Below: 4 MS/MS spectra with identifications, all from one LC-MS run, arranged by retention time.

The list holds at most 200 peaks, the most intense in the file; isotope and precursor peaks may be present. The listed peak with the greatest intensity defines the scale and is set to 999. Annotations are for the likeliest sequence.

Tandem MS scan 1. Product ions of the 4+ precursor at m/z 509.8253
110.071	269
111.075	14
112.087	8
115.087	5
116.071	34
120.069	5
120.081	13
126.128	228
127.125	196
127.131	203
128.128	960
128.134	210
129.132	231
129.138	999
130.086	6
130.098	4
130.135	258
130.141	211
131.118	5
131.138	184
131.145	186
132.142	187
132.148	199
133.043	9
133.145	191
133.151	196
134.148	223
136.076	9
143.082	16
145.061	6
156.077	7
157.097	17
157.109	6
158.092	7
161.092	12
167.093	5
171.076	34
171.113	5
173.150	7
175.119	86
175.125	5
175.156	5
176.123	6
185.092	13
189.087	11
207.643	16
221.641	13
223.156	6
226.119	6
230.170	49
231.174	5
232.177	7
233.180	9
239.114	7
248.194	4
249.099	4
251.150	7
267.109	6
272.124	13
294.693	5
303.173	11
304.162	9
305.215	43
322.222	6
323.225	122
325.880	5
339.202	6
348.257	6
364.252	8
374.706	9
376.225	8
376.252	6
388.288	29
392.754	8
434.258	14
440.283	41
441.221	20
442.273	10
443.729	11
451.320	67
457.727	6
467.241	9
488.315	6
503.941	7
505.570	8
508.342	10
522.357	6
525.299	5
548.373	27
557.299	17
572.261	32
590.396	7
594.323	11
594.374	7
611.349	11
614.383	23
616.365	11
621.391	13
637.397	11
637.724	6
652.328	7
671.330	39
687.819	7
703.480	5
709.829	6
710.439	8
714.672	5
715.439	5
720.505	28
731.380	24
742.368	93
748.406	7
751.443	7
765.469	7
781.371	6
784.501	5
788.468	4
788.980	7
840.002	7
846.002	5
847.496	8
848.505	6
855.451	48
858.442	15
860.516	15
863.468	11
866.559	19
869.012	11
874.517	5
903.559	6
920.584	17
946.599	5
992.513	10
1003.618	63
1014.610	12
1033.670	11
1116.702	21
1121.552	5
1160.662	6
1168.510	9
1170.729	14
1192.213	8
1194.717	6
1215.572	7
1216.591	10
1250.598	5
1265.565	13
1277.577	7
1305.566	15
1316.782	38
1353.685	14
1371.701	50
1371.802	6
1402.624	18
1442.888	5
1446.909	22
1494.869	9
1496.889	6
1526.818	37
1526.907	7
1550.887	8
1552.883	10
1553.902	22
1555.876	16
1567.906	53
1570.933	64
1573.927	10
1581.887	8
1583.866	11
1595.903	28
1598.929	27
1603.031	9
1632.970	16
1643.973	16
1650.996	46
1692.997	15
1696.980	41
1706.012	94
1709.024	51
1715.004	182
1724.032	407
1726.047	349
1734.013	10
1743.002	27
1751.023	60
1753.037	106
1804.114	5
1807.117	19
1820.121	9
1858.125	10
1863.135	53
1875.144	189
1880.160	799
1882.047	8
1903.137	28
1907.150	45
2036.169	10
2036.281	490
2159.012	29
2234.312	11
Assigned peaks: 110.071 = immonium H | 111.075 = immonium H M+1 | 112.087 = immonium R-NH3 | 126.128 = reporter ion | 127.125 = reporter ion | 127.131 = reporter ion | 128.128 = reporter ion | 128.134 = reporter ion | 129.132 = reporter ion | 129.138 = reporter ion | 130.135 = reporter ion | 130.141 = reporter ion | 131.138 = reporter ion | 131.145 = reporter ion | 132.142 = reporter ion | 132.148 = reporter ion | 133.145 = reporter ion | 133.151 = reporter ion | 134.148 = reporter ion | 157.109 = y1-H2O | 158.092 = y1-NH3 | 175.119 = y1 | 176.123 = y1 M+1 | 305.215 = cleaved tag | 434.258 = b1 | 505.570 = precursor-NH3(4+) | 590.396 = y2-NH3 | 594.374 = b5(2+) | 621.391 = b8(3+) | 703.480 = y3-NH3 | 715.439 = b7(2+) | 720.505 = y3 | 866.559 = b2 | 903.559 = y5-NH3 | 920.584 = y5 | 1003.618 = b3 | 1033.670 = y6 | 1116.702 = b4 | 1170.729 = y7 | 1316.782 = b6 | 1603.031 = y8 | 2036.281 = precursor
Proposed sequence: [TMTpro]-EK[TMTpro]HLAEIK[TMTpro]R - good, 90%
Chemical formula: C73[13C]21H161N19[15N]6O23
Backbone bonds with an ion: 8 of 8
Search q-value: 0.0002
Taxon: Rattus norvegicus
Measured neutral mass: 2035.272 Da

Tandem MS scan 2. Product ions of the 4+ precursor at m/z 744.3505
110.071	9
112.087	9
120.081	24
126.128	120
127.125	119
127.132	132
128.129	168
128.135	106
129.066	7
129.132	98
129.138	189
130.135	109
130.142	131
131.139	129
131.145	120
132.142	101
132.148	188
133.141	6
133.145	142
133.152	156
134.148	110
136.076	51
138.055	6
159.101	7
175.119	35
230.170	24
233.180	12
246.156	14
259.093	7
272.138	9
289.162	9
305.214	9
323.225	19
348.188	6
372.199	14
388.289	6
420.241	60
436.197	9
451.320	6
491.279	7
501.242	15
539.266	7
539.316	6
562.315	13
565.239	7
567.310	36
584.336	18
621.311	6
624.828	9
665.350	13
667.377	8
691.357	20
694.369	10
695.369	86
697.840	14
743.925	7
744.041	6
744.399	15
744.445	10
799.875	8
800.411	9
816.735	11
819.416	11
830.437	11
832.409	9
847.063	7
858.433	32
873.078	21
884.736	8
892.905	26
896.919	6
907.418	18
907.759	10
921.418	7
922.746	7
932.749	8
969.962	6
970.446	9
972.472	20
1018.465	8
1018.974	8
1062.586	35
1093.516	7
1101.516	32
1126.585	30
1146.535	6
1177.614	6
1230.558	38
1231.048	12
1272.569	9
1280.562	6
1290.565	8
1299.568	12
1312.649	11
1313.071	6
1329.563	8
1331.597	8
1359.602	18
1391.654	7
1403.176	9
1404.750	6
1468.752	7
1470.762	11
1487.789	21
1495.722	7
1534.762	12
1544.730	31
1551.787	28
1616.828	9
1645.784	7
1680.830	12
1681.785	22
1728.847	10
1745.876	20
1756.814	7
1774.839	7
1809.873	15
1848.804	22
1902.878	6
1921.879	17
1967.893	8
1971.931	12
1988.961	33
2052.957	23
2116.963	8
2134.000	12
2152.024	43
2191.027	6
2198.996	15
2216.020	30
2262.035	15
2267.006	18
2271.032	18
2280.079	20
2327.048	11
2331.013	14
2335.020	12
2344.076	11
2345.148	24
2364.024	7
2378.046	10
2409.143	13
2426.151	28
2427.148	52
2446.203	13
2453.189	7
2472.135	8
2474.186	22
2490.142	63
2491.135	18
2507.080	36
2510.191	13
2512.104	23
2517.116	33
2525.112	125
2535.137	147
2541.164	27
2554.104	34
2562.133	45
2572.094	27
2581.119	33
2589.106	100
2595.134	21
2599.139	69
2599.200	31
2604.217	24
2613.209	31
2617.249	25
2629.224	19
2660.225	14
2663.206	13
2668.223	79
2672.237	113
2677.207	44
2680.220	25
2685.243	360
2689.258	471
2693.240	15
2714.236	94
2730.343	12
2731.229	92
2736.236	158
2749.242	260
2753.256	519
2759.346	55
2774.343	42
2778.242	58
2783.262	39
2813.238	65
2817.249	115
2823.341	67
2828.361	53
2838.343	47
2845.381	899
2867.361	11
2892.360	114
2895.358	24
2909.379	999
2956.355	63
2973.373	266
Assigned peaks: 112.087 = immonium R-NH3 | 120.081 = immonium F | 126.128 = reporter ion | 127.125 = reporter ion | 127.132 = reporter ion | 128.129 = reporter ion | 128.135 = reporter ion | 129.132 = reporter ion | 129.138 = reporter ion | 130.135 = reporter ion | 130.142 = reporter ion | 131.139 = reporter ion | 131.145 = reporter ion | 132.142 = reporter ion | 132.148 = reporter ion | 133.141 = reporter ion | 133.145 = reporter ion | 133.152 = reporter ion | 134.148 = reporter ion | 136.076 = immonium Y | 175.119 = y1 | 272.138 = y2-NH3 | 289.162 = y2 | 305.214 = cleaved tag | 372.199 = y3-CH4SO | 420.241 = b1 | 436.197 = y3 | 501.242 = y4-CH4SO | 539.266 = y10(3+) | 539.316 = a2 | 565.239 = y4 | 567.310 = b2 | 621.311 = y7(2+) | 667.377 = a3 | 695.369 = b3 | 799.875 = y10-NH3(2+) | 830.437 = a4 | 847.063 = b15(3+) | 858.433 = b4 | 972.472 = b5 | 1062.586 = y6-CH4SO | 1101.516 = b6 | 1126.585 = y6 | 1177.614 = y7-CH4SO | 1230.558 = b7 | 1312.649 = y8 | 1359.602 = b8 | 1404.750 = y9-CH4SO | 1468.752 = y9 | 1551.787 = y10-CH4SO | 1680.830 = y11-CH4SO | 1809.873 = y12-CH4SO | 1848.804 = b12 | 2052.957 = y14-CH4SO | 2116.963 = y14 | 2216.020 = y15-CH4SO | 2344.076 = y16-CH4SO | 2491.135 = y17-CH4SO | 2668.223 = b16-H2O | 2783.262 = b17-NH3
Proposed sequence: [TMTpro]-DFQYNEEEM[Oxidation]RADK[TMTpro]EEM[Oxidation]NR - good, 90%
Chemical formula: C111[13C]14H194N30[15N]4O45S2
Backbone bonds with an ion: 16 of 17
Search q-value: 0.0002
Measured neutral mass: 2973.373 Da

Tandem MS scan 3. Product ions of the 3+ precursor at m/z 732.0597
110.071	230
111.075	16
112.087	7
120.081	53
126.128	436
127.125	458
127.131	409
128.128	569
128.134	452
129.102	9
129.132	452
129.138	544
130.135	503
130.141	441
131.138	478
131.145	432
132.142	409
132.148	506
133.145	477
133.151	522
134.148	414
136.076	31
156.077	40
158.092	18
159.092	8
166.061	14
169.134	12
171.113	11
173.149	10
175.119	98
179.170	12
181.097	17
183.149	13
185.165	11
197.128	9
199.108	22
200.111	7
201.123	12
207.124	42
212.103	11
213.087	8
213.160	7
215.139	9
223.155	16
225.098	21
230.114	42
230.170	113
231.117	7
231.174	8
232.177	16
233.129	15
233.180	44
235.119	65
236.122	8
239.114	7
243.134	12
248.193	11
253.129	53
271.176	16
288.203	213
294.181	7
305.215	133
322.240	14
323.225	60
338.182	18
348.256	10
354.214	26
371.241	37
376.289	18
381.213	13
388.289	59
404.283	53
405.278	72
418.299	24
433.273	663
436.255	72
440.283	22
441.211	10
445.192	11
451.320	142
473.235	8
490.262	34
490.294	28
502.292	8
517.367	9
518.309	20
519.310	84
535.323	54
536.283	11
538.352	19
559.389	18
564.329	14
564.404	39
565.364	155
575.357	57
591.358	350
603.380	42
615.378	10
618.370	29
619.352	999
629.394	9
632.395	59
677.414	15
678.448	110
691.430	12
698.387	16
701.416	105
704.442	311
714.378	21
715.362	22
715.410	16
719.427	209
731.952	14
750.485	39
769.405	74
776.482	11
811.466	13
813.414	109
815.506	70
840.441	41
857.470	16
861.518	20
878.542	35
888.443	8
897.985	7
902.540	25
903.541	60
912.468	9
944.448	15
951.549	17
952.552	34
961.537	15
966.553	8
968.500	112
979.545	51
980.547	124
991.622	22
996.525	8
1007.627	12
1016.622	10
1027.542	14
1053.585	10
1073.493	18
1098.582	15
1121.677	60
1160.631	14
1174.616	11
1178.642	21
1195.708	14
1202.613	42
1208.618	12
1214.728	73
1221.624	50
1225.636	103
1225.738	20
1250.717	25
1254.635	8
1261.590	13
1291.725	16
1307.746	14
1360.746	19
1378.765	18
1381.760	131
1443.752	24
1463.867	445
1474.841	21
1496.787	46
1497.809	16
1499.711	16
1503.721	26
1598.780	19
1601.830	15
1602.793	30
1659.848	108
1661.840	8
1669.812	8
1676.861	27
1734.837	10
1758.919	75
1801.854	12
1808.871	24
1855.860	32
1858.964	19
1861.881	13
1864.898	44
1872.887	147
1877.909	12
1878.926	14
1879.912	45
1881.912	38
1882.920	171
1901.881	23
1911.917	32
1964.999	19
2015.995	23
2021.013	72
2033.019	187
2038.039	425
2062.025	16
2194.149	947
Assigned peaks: 112.087 = immonium R-NH3 | 120.081 = immonium F | 126.128 = reporter ion | 127.125 = reporter ion | 127.131 = reporter ion | 128.128 = reporter ion | 128.134 = reporter ion | 129.132 = reporter ion | 129.138 = reporter ion | 130.135 = reporter ion | 130.141 = reporter ion | 131.138 = reporter ion | 131.145 = reporter ion | 132.142 = reporter ion | 132.148 = reporter ion | 133.145 = reporter ion | 133.151 = reporter ion | 134.148 = reporter ion | 136.076 = immonium Y | 158.092 = y1-NH3 | 175.119 = y1 | 305.215 = cleaved tag | 354.214 = y3-NH3 | 371.241 = y3 | 436.255 = b1 | 518.309 = y4 | 535.323 = b2 | 698.387 = b3 | 813.414 = b4 | 912.468 = b10(2+) | 944.448 = b5 | 1007.627 = y6 | 1073.493 = b6 | 1121.677 = y7 | 1250.717 = y8 | 1381.760 = y9 | 1496.787 = y10 | 1659.848 = y11 | 1676.861 = b9 | 1758.919 = y12
Proposed sequence: [TMTpro]-MVYDMENGK[TMTpro]FPVR - good, 90%
Chemical formula: C86[13C]14H158N20[15N]4O26S2
Backbone bonds with an ion: 10 of 12
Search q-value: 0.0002
Taxon: Rattus norvegicus
Measured neutral mass: 2193.157 Da

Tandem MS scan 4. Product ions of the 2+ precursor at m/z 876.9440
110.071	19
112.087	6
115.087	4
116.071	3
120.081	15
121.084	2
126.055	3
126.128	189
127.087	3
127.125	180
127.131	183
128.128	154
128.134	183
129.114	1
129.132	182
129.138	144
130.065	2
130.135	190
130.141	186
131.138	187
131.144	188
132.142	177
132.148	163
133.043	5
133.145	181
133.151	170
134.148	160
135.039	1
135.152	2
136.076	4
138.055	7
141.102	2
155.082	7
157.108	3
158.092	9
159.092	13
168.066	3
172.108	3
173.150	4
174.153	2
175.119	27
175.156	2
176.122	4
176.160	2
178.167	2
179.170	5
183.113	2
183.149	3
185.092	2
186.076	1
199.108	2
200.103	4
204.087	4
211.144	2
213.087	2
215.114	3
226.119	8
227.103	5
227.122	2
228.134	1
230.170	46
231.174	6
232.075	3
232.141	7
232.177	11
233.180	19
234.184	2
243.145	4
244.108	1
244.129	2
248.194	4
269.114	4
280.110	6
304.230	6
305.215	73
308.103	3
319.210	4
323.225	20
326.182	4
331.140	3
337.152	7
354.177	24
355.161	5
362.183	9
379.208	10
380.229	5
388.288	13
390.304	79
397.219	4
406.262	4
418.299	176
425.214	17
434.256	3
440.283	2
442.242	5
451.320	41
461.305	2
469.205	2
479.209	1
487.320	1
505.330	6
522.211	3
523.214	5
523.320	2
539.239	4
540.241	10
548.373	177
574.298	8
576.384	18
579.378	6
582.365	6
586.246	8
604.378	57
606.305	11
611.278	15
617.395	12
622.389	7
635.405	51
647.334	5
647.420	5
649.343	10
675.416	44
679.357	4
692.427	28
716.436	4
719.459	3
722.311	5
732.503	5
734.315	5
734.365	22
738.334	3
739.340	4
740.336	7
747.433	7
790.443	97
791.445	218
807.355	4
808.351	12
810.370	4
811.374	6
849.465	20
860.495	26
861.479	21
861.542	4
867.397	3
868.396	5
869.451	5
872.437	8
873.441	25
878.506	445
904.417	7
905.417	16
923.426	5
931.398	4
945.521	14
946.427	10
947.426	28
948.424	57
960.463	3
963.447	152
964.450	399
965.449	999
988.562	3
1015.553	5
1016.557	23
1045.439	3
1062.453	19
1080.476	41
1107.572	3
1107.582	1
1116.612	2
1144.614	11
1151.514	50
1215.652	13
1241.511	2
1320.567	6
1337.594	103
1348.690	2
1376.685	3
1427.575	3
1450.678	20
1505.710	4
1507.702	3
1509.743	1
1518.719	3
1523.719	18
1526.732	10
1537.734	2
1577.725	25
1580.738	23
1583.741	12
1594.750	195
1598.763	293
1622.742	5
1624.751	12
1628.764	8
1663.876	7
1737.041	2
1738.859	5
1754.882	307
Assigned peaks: 112.087 = immonium R-NH3 | 120.081 = immonium F | 121.084 = immonium F M+1 | 126.128 = reporter ion | 127.125 = reporter ion | 127.131 = reporter ion | 128.128 = reporter ion | 128.134 = reporter ion | 129.114 = immonium R | 129.132 = reporter ion | 129.138 = reporter ion | 130.135 = reporter ion | 130.141 = reporter ion | 131.138 = reporter ion | 131.144 = reporter ion | 132.142 = reporter ion | 132.148 = reporter ion | 133.043 = immonium C(cam) | 133.145 = reporter ion | 133.151 = reporter ion | 134.148 = reporter ion | 135.152 = reporter ion | 157.108 = y1-H2O | 158.092 = y1-NH3 | 159.092 = immonium W | 175.119 = y1 | 176.122 = y1 M+1 | 215.114 = y2-NH3 | 232.141 = y2 | 305.215 = cleaved tag | 362.183 = y3-NH3 | 379.208 = y3 | 390.304 = a1 | 418.299 = b1 | 522.211 = y4-NH3 | 539.239 = y4 | 576.384 = a2 | 604.378 = b2 | 647.420 = a3 | 675.416 = b3 | 738.334 = y6 | 790.443 = b4 | 946.427 = y9-NH3 | 963.447 = y9 | 1015.553 = b7
Proposed sequence: [TMTpro]-LWADPGAQAC[Carbamidomethyl]FGR - firm, 99%
Chemical formula: C72[13C]7H118N20[15N]2O21S
Backbone bonds with an ion: 9 of 12
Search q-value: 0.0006
Taxon: Rattus norvegicus
Measured neutral mass: 1751.873 Da

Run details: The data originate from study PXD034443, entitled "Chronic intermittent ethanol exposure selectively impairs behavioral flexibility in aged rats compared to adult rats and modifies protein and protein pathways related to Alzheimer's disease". Species: Rattus norvegicus. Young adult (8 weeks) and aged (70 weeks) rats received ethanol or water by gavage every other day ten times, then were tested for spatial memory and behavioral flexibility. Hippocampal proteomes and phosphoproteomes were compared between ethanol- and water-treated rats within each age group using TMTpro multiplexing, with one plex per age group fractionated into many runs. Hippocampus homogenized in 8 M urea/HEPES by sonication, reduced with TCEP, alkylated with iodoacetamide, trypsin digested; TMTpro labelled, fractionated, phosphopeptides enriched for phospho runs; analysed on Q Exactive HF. Experimental condition: material: hippocampus; time: young adult (8 weeks old at start); tmt mix: ethanol gavage and water gavage rats; fraction: 10. The sample was digested using trypsin. For these measurements the instrument was Q Exactive HF.